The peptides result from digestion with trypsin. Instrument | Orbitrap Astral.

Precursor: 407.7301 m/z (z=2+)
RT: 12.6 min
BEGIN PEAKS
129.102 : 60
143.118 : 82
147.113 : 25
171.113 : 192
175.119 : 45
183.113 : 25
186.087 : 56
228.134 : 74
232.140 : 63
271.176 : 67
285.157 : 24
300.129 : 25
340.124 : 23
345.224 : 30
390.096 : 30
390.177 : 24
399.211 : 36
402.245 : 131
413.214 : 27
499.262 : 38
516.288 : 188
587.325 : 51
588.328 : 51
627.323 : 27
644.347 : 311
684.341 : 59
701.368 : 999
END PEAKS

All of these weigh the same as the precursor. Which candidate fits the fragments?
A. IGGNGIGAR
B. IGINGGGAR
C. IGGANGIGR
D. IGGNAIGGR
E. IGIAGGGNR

IGGANGIGR, option C.

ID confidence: 99%
Peaks accounted for:
* 175.119 = y1
* 232.140 = y2
* 345.224 = y3
* 402.245 = y4
* 516.288 = y5
* 587.325 = y6
* 644.347 = y7
* 701.368 = y8
* 171.113 = b2
* 228.134 = b3
* 413.214 = b5
* 499.262 = y5-NH3
* 627.323 = y7-NH3
* 684.341 = y8-NH3
* 143.118 = a2
* 186.087 = int. AN
* 285.157 = int. NGI
* 300.129 = int. GGAN